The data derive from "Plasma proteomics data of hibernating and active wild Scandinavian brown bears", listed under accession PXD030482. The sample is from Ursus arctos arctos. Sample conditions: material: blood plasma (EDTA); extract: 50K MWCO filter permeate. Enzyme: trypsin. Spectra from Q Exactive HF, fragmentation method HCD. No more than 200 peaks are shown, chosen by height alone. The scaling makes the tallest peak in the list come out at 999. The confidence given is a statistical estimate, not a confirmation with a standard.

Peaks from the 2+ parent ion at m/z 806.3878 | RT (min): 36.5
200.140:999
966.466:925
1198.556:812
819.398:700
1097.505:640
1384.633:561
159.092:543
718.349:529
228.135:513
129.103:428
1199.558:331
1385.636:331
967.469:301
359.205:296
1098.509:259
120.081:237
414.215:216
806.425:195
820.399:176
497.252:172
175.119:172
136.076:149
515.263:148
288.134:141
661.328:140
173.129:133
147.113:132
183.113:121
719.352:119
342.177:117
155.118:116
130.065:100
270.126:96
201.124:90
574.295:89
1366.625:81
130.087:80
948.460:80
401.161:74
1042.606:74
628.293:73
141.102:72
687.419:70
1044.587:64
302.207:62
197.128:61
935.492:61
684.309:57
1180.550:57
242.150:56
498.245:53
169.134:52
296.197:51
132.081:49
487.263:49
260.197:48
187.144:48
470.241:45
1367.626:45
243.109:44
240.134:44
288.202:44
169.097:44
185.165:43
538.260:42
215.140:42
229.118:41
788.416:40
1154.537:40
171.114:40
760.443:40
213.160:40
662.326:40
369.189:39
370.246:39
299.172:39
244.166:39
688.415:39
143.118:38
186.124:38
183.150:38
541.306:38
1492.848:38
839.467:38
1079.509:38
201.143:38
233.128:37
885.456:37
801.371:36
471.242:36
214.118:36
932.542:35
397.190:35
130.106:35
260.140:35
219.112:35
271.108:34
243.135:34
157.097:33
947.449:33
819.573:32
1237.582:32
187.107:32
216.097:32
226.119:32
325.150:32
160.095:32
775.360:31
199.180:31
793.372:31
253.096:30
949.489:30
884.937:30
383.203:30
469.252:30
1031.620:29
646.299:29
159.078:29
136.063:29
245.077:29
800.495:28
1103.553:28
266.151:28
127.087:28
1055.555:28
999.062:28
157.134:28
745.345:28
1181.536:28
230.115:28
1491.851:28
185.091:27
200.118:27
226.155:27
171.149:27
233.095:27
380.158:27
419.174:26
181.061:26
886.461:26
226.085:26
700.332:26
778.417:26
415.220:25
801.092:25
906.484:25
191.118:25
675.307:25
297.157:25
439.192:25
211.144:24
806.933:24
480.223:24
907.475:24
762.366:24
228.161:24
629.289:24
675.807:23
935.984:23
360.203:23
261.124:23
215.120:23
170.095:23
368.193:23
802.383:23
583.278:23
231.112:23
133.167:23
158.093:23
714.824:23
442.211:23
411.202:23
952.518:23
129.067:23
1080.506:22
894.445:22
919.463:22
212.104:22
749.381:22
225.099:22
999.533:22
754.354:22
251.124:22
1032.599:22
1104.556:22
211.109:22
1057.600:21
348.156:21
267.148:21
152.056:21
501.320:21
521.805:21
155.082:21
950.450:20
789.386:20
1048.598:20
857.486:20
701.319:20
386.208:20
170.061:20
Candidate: NIWTMFTGSSQPSR
Chance of being right: 99%
Elemental formula: C70H106N20O22S; Monoisotopic mass: 1610.7511 Da; Share of listed intensity explained: 64%; Observed mass: 1610.761 Da
Peak annotations: 120.081 = immonium F, 157.097 = internal PS-28, 158.093 = y1-17, 159.078 = internal TG, 159.092 = immonium W, 160.095 = immonium W isotope, 175.119 = y1, 185.091 = internal PS, 200.140 = a2, 201.143 = a2 isotope, 211.109 = b2-17, 216.097 = internal SQ, 226.119 = internal QP, 228.135 = b2, 233.095 = internal TM, 260.140 = internal WT-28, 270.126 = internal WT-18, 288.134 = internal WT, 342.177 = y3-17, 359.205 = y3, 397.190 = b3-17, 414.215 = b3, 415.220 = b3 isotope, 419.174 = internal WTM, 469.252 = y4-18, 470.241 = y4-17, 487.263 = y4, 497.252 = b4-18, 515.263 = b4, 574.295 = y5, 628.293 = b5-18, 646.299 = b5, 661.328 = y6, 662.326 = y6 isotope, 684.309 = y12-17^2, 701.319 = y7-17, 718.349 = y7, 719.352 = y7 isotope, 775.360 = b6-18, 793.372 = b6, 819.398 = y8, 820.399 = y8 isotope, 948.460 = y9-18, 966.466 = y9, 967.469 = y9 isotope, 1097.505 = y10, 1098.509 = y10 isotope, 1180.550 = y11-18, 1181.536 = y11-17, 1198.556 = y11, 1199.558 = y11 isotope, 1366.625 = y12-18, 1367.626 = y12-18 isotope, 1384.633 = y12, 1385.636 = y12 isotope